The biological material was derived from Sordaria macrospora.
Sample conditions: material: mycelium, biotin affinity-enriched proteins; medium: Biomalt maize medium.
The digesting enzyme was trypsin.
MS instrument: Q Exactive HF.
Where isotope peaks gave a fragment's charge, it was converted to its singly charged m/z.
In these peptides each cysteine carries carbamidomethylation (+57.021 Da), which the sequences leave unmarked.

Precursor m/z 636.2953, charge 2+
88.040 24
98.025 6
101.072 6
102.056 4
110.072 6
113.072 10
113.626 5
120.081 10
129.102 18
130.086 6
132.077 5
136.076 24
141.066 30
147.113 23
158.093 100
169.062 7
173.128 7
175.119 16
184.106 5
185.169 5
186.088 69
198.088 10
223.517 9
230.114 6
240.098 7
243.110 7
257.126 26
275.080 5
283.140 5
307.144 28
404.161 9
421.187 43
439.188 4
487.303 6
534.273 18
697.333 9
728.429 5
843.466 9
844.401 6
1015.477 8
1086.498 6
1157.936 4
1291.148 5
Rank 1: NAAGNFYINCK
Assignment confidence: high
Competing matches: -
Elemental formula: C55H82N16O17S
Backbone bonds with an ion: 8 of 10
Protein match: Multifunctional fusion protein (SMACR_02805, A0A8S9A1V2)
Organism: Sordaria macrospora
Interpreted peaks: immonium F = 120.081 | y1-H2O = 129.102 | y1-NH3 = 130.086 | immonium Y = 136.076 | y1 = 147.113 | a2 = 158.093 | b2-NH3 = 169.062 | b2 = 186.088 | b3-NH3 = 240.098 | AGN internal = 243.110 | b3 = 257.126 | NC internal = 275.080 | y2 = 307.144 | y3-NH3 = 404.161 | y3 = 421.187 | y4 = 534.273 | y5 = 697.333 | y6 = 844.401 | y8 = 1015.477 | y9 = 1086.498